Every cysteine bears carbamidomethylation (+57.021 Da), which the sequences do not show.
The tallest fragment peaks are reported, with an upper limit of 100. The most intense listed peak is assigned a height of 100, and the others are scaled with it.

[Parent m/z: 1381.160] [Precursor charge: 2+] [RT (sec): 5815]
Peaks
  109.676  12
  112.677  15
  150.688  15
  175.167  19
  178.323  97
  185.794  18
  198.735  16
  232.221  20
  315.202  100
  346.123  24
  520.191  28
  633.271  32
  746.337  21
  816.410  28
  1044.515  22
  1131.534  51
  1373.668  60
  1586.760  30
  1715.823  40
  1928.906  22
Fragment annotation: y3 315.202; SEE internal 346.123; b5 520.191; b6 633.271; y8 816.410; y10 1044.515; y11 1131.534; y13 1373.668; y15 1586.760; y16 1715.823; b18-NH3 1928.906
Peptide: SSSEEIISNVENVLESVEGEVSEPAK [90%]
Mods: none | Bond coverage: 9 of 25 | Cleavage: one end was not made by the enzyme

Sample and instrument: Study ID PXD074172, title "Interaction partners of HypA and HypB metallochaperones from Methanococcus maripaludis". The biological material was derived from Methanococcus maripaludis. Experimental condition: material: Strep-Tactin affinity-purified protein complexes. Enzymatic digestion was performed using trypsin. Data were collected on Orbitrap Fusion Lumos.